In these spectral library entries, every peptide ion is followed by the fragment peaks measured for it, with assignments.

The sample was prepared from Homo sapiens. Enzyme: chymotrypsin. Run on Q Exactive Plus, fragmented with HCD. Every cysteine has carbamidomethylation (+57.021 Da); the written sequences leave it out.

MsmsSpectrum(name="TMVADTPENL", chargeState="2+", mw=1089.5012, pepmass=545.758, x=[101.071, 102.055, 104.053, 110.071, 120.081, 129.066, 129.102, 132.102, 133.043, 136.075, 143.118, 157.097, 165.054, 166.086, 171.113, 182.081, 183.112, 185.164, 187.107, 197.128, 199.107, 200.139, 201.086, 201.123, 205.100, 212.089, 217.081, 227.102, 228.133, 229.117, 230.114, 232.075, 233.095, 242.150, 243.133, 246.144, 269.123, 272.160, 286.140, 287.137, 288.118, 316.128, 325.666, 332.163, 341.144, 342.128, 360.133, 361.116, 372.223, 382.209, 387.185, 403.200, 455.210, 472.240, 500.217, 502.193, 518.225, 583.251, 601.261, 619.273, 642.836, 643.836, 657.840, 741.331], rel_int=[189, 271, 79, 104, 178, 106, 336, 791, 98, 177, 76, 751, 94, 158, 72, 151, 86, 83, 82, 180, 168, 105, 194, 263, 999, 170, 95, 382, 136, 326, 76, 164, 895, 71, 427, 367, 119, 73, 120, 89, 156, 155, 121, 370, 352, 291, 115, 160, 120, 81, 146, 96, 158, 445, 74, 72, 115, 80, 232, 333, 79, 91, 87, 85], annotation=["", "imm(E)", "imm(M)", "", "", "", "", "y1", "", "", "int. VA-CO", "", "", "", "int. VA", "", "", "", "", "", "int. TP", "", "", "", "a2", "", "int. DT", "int. PE", "y2-H2O", "y2-NH3", "", "", "b2", "", "", "y2", "", "", "int. VAD", "", "int. ADT", "", "", "b3", "int. PEN", "", "", "", "", "", "int. VADT", "b4", "y4-NH3", "y4", "b5-H2O", "", "b5", "", "b6-H2O", "b6", "", "", "", ""])
Confidence: 0.99

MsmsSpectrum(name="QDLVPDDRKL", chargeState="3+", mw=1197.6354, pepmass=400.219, x=[101.071, 102.055, 110.072, 120.081, 129.102, 132.102, 136.076, 155.081, 166.086, 178.053, 181.060, 185.091, 185.165, 197.128, 198.087, 199.072, 201.124, 205.623, 208.652, 210.025, 213.087, 213.160, 226.082, 227.066, 229.118, 244.092, 257.653, 260.197, 266.166, 268.165, 294.146, 306.659, 310.022, 312.155, 315.663, 323.678, 328.114, 339.166, 340.151, 357.177, 363.200, 363.696, 372.169, 372.206, 393.214, 394.215, 410.242, 411.226, 413.224, 416.298, 418.240, 421.740, 438.234, 439.256, 531.324, 534.279, 556.282, 573.336, 612.306, 630.323, 641.369, 646.352, 669.366, 743.403], rel_int=[62, 27, 33, 217, 224, 130, 34, 28, 139, 29, 97, 45, 153, 30, 52, 40, 61, 45, 56, 37, 84, 41, 158, 52, 79, 48, 41, 60, 227, 28, 29, 66, 32, 45, 101, 27, 49, 223, 54, 69, 68, 55, 30, 999, 45, 99, 54, 44, 27, 81, 50, 96, 155, 89, 263, 46, 94, 173, 39, 96, 32, 390, 61, 402], annotation=["a1", "", "", "", "", "y1", "", "", "", "", "", "int. PD-CO", "int. LV-CO", "int. VP", "", "", "int. DL-CO", "", "y3 2+", "", "int. PD", "int. LV", "b2-H2O", "b2-NH3", "int. DL", "b2", "y4-NH3 2+", "y2", "y4 2+", "", "", "", "", "int. VPD", "", "y5 2+", "int. PDD", "b3-H2O", "b3-NH3", "b3", "y6-H2O 2+", "y6-NH3 2+", "", "y6 2+", "", "parent-H2O 3+", "", "", "y7-NH3 2+", "y3", "", "y7 2+", "b4-H2O", "", "y4", "b9 2+", "", "", "int. PDDRK", "", "", "y5", "", "y6"])
Confidence: 0.99